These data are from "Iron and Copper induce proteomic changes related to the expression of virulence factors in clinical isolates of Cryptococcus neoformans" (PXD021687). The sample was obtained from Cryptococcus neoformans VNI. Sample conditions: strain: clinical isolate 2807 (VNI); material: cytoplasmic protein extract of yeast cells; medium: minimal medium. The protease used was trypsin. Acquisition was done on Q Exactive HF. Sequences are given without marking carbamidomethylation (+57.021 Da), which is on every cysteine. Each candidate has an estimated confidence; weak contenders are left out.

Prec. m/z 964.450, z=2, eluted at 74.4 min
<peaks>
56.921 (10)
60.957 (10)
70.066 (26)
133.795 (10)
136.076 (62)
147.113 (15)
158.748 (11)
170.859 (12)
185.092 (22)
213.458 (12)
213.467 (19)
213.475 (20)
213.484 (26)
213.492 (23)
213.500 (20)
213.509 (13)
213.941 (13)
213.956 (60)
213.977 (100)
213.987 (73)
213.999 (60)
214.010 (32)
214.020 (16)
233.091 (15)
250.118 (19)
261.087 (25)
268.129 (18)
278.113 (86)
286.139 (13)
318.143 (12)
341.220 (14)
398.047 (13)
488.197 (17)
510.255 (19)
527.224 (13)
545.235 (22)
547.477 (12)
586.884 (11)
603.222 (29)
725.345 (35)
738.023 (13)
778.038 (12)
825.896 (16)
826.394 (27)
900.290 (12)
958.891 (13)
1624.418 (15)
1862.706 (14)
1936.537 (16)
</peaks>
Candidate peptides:
- YNPSTSDDPIISQYAEK | good
Modified residues: none
Chemical formula: C84H126N20O32
Calculated mass: 1926.8847 Da
Cleavages seen: 4 of 16
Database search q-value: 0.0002
Source protein: Eukaryotic translation initiation factor 3 subunit D (CNAG_03641, J9VIB2)
Location: 223-239
Stretches of unproven order: Y1-N2, P3-I11, S12-Q13, Y14-E16
Peak labels: 147.113 is y1; 510.255 is y4; 725.345 is y6; 825.896 is y15++; 278.113 is b2; 261.087 is b2-NH3; 545.235 is b5-H2O; 250.118 is a2; 268.129 is int PST-H2O; 286.139 is int PST; 488.197 is int PSTSD; 603.222 is int PSTSDD; 70.066 is imm. P; 136.076 is imm. Y; 826.394 is y15++ M+1